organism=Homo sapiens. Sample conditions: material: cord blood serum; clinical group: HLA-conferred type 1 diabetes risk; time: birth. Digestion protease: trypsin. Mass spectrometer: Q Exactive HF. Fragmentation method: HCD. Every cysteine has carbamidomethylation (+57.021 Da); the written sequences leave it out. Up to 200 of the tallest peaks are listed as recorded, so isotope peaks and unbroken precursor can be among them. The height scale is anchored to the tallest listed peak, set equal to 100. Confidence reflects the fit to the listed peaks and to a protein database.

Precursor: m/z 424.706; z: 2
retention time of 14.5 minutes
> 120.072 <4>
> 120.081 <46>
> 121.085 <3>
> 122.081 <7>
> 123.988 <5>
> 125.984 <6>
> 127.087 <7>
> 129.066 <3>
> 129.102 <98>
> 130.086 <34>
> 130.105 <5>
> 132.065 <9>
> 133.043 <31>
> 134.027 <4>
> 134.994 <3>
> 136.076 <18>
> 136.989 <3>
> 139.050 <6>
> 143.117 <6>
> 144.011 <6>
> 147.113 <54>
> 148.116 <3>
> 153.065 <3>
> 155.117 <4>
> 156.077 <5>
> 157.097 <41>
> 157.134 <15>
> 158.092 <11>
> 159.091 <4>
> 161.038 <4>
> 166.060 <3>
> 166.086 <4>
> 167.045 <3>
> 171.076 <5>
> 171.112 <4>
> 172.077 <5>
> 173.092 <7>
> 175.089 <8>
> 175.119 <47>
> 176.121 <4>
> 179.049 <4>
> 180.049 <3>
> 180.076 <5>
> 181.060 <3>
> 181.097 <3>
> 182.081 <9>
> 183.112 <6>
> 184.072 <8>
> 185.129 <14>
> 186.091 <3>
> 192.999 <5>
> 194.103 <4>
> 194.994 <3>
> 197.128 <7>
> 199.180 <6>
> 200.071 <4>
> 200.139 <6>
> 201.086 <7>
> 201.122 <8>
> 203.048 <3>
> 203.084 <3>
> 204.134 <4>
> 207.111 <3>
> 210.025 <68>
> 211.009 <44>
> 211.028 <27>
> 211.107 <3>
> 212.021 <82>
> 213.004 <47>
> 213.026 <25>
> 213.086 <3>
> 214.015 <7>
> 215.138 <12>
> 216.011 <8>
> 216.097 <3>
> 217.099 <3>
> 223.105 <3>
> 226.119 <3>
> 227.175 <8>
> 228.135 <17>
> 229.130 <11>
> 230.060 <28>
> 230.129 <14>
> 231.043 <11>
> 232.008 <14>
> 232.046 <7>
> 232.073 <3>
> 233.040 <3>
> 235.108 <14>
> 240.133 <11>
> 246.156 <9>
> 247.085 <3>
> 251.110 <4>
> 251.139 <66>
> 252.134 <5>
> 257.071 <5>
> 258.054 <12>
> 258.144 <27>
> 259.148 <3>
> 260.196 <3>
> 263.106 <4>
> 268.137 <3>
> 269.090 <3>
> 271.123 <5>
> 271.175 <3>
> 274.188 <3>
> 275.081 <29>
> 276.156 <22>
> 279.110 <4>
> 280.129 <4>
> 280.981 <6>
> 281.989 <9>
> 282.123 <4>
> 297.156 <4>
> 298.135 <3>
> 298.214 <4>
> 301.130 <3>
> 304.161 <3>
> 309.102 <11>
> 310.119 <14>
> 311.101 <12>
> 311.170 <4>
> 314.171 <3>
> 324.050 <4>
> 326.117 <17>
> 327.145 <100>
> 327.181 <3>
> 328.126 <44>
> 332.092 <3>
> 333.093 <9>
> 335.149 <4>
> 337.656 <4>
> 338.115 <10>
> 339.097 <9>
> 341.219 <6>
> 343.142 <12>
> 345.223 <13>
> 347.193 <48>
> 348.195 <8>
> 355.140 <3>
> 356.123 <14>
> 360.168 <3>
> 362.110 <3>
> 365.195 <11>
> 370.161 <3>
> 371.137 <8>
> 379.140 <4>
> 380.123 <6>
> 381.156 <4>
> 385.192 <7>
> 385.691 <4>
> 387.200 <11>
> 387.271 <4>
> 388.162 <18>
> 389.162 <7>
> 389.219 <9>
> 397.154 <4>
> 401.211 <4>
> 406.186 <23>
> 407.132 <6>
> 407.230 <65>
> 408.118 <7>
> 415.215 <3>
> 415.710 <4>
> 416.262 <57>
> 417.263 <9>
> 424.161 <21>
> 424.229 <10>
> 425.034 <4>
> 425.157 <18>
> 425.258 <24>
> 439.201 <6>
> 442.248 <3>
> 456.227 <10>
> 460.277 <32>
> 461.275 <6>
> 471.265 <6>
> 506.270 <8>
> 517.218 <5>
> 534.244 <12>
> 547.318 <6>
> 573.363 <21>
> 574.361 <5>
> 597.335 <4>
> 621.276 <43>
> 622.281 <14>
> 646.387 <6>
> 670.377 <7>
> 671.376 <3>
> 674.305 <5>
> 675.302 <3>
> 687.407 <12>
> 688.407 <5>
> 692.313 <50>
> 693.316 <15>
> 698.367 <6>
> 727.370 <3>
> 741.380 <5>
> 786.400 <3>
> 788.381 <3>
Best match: (+43.01)-LASQACR (fairly confident)
Modifications: carbamylation on the N-terminus | Formula: C32H57N13O12S | Monoisotopic mass: 847.3970 Da | Explained intensity: 18% | Cleavages seen: 6 of 6 | From protein: Coagulation factor XII (F12, P00748) | Location: 173-179 | Residues whose order the peaks leave open: none
Assignments:
129.102  a1
130.105  a1 iso1
133.043  C(cam) immonium
157.097  b1
158.092  y1-NH3
175.119  y1
176.121  y1 iso1
200.139  a2
228.135  b2
297.156  b3-H2O
335.149  y2
337.656  y6-H2O^2+
406.186  y3
517.218  y4-NH3
534.244  y4
621.276  y5
622.281  y5 iso1
692.313  y6
693.316  y6 iso1